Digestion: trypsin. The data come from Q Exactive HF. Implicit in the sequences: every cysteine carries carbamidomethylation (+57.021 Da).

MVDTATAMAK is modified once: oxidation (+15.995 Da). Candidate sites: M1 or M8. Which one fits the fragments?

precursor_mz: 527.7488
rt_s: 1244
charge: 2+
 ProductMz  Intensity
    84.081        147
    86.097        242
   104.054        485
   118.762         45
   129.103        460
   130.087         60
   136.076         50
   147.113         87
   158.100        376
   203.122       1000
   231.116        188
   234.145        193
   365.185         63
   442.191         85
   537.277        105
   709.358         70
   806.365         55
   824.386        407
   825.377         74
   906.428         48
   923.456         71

The modification lies on M8, hence MVDTATAM(+15.99)AK. Ion evidence (b2 at 231.116, y5 at 537.277 and y8 at 824.386) fits M8, not M1.

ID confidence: 99%
Annotated peaks: 203.122 = a2, 104.054 = imm M, 129.103 = y1-H2O, 824.386 = y8, 231.116 = b2, 84.081 = imm K-NH3, 537.277 = y5, 147.113 = y1, 923.456 = y9, 709.358 = y7, 365.185 = y3, 130.087 = y1-NH3, 806.365 = y8-H2O, 906.428 = y9-NH3